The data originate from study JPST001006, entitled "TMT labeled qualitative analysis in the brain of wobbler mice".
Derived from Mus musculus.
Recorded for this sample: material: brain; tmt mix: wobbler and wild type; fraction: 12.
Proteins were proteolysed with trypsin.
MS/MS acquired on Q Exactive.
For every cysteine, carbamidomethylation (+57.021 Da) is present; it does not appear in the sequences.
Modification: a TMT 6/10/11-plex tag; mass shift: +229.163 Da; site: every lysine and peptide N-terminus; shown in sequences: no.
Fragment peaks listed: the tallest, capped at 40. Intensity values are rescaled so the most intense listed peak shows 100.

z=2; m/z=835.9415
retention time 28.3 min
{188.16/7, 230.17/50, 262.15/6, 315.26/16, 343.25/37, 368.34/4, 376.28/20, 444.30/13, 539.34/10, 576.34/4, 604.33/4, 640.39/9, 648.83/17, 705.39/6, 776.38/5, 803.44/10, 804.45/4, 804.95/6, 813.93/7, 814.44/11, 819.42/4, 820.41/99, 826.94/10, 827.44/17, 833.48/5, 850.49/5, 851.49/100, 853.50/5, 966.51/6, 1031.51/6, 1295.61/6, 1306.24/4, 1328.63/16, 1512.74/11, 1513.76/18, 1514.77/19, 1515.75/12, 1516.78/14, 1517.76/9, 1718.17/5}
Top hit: ITCTDPNTYK
Confidence in the match: 0.99
Mass error: -4.0 ppm
Matched intensity: 70%
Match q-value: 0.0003
Protein match: Aggrecan core protein (Acan, Q61282)
Organism: Mus musculus
Observed mass: 1669.868 Da
Stretches of unproven order: P6-N7
Assigned peaks: 230.17 cleaved tag; 315.26 a1; 343.25 b1; 376.28 y1; 444.30 b2; 539.34 y2; 576.34 a3; 604.33 b3; 640.39 y3; 705.39 b4; 820.41 b5; 826.94 parent-H2O²⁺; 827.44 parent-NH3²⁺; 833.48 y5-H2O; 851.49 y5; 966.51 y6; 1031.51 b7; 1295.61 b9; 1328.63 y9